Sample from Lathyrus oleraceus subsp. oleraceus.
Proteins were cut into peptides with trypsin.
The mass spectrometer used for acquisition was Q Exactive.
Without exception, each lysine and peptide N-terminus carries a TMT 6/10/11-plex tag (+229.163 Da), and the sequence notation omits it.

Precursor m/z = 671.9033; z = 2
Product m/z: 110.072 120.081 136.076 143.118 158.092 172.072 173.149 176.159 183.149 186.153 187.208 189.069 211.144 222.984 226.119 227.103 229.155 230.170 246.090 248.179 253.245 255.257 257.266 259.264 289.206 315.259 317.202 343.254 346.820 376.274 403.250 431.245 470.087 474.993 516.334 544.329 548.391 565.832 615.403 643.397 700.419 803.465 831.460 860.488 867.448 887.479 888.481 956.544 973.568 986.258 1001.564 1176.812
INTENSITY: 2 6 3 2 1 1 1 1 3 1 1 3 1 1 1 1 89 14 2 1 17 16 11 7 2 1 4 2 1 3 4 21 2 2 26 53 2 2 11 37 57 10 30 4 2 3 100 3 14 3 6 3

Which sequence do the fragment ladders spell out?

The 2+ precursor ion, m/z 671.9033, has neutral mass 1341.792 Da.

With a proton (1.007) as the starting point, the b ladder from the N-terminus reads:
b1 317.202: +316.195 = S with the terminal +229.16
b2 431.245: +114.043 = N
b3 544.329: +113.084 = L/I
b4 643.397: +99.068 = V
b5 700.419: +57.022 = G
b6 831.460: +131.041 = M
b7 888.481: +57.021 = G
b8 1001.564: +113.083 = L/I
Between the last b ion and the whole peptide (MH+ - H2O): 323.22 = a gap of unknown composition

What the steps support is SNLVGMGL(323.22 Da); they leave the rest open. L is written for L/I.

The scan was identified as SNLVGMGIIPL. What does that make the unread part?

Gap 323.22 -> IPL (323.221)
Peptide mass: 1341.789 Da (calculated).

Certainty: 0.99
Ion assignments:
int(GM): 189.069
y2-H2O: 211.144
y2: 229.155
intact tag: 230.170
int(GMG): 246.090
a1: 289.206
b1: 317.202
a2: 403.250
b2: 431.245
a3: 516.334
b3: 544.329
a4: 615.403
b4: 643.397
b5: 700.419
a6: 803.465
b6: 831.460
a7: 860.488
b7: 888.481
a8: 973.568
b8: 1001.564